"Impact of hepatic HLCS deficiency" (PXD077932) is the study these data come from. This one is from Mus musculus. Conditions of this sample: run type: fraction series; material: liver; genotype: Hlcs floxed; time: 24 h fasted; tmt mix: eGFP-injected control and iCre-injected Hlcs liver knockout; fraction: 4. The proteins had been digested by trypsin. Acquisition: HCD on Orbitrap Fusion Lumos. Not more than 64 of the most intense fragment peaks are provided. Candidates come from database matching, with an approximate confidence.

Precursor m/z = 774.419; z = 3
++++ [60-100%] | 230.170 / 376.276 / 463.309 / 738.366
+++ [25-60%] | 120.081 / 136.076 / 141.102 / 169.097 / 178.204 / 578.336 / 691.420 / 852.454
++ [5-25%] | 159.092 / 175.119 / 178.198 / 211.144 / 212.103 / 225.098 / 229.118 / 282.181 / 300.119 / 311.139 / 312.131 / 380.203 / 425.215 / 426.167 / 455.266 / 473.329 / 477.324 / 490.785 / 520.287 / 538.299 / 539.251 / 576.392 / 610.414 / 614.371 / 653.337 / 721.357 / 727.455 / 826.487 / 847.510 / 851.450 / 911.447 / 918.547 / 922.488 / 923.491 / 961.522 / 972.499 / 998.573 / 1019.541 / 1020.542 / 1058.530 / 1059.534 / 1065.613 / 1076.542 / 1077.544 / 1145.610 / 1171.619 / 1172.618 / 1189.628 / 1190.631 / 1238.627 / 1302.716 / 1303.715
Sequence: LDYFLLSHSLLPALC[Carbamidomethyl]DSK[TMT6plex], probability 0.99
Elemental formula: C104[13C]4H170N23[15N]O30S; Calculated mass: 2320.2340 Da; Protein match: DNA repair nuclease/redox regulator APEX1 (Apex1, P28352); Taxon: Mus musculus; Observed mass: 2320.235 Da
Fragment ions:
- 376.28: y_1+
- 463.31: y_2+
- 230.17: whole tag
- 738.37: y_4+
- 578.34: y_3+
- 136.08: immonium Y
- 169.10: internal PA
- 120.08: immonium F
- 141.10: internal PA-CO
- 852.45: b_7+
- 1077.54: b_9+ iso1
- 851.45: y_5+
- 1076.54: b_9+
- 1019.54: y_7+
- 1059.53: b_9-H2O+ iso1
- 229.12: b_2+
- 282.18: internal LPA
- 923.49: y_6+ iso1
- 225.10: internal SH
- 1303.72: b_11+ iso1
- 922.49: y_6+
- 1058.53: b_9-H2O+
- 1171.62: b_10-H2O+
- 1189.63: b_10+
- 539.25: b_4+
- 425.22: internal LSHS
- 211.14: internal LP
- 426.17: internal DYF
- 1302.72: b_11+
- 311.14: internal YF
- 312.13: internal SHS